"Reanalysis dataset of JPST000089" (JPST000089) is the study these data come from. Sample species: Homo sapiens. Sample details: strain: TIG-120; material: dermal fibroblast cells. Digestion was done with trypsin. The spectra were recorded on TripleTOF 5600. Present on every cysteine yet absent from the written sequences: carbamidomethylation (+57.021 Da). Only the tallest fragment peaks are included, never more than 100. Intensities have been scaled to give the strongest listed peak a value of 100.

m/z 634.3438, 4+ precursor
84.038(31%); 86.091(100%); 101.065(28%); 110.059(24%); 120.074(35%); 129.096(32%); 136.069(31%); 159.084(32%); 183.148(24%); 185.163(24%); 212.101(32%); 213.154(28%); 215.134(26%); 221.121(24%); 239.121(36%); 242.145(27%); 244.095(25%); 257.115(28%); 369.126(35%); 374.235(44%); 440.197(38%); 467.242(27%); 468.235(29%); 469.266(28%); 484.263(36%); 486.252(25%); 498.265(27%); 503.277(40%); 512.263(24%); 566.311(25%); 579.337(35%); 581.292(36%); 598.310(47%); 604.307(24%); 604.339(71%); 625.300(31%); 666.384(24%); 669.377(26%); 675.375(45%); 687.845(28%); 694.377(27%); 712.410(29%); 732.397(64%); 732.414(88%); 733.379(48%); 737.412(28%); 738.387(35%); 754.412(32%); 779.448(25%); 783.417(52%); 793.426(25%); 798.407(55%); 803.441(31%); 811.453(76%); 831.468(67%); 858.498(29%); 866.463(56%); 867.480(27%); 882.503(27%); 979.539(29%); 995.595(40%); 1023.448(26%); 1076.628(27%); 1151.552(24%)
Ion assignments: a2 = 185.163, y3 = 374.235, y4-NH3 = 486.252, y4 = 503.277, b5-NH3 = 581.292, y5 = 604.339, b6 = 669.377, y6 = 675.375, y7 = 732.397, b7 = 798.407, y15-H2O++ = 803.441, y8 = 831.468
What it could be:
* VLQQEAEIDSIHQLVVGATENIK - probable, 90%
Modifications: none; Formula: C110H184N30O38; Error: +2.9 ppm; Matched intensity: 23%; Organism: Homo sapiens; Precursor neutral mass: 2533.346 Da; Order not shown by the fragments: V1-A6, I8-V15, N21-K23